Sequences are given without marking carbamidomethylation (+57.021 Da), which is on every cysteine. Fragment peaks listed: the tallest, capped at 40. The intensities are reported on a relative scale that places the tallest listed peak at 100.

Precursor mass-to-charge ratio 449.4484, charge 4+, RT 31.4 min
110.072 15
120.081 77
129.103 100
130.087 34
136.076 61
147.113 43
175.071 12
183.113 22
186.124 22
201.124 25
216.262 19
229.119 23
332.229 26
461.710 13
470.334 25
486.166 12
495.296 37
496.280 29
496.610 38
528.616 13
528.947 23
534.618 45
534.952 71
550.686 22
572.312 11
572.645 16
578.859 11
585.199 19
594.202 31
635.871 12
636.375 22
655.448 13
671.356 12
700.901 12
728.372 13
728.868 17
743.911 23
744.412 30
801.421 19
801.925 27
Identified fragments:
* 110.072 = immonium H
* 120.081 = immonium F
* 129.103 = y1-H2O+
* 130.087 = y1-NH3+
* 136.076 = immonium Y
* 147.113 = y1+
* 332.229 = y3+
* 486.166 = b7++
* 495.296 = y4+
* 550.686 = b8++
* 585.199 = b9-H2O++
* 594.202 = b9++
Proposed peptide: FDCHHCNESLYGKK
Chance of being right: 90%
Mods: only the fixed ones | Monoisotopic mass: 1793.7614 Da | Precursor mass error: +1.7 ppm | Explained intensity: 44% | Bond coverage: 6 of 13 | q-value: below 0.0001

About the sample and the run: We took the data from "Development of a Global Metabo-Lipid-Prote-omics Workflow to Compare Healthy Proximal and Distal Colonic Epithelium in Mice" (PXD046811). The sample under study is from Mus musculus. Experimental condition: genotype: wild type; health: healthy. Protease used: trypsin. Instrument used: Q Exactive HF-X. Fragmentation used: HCD.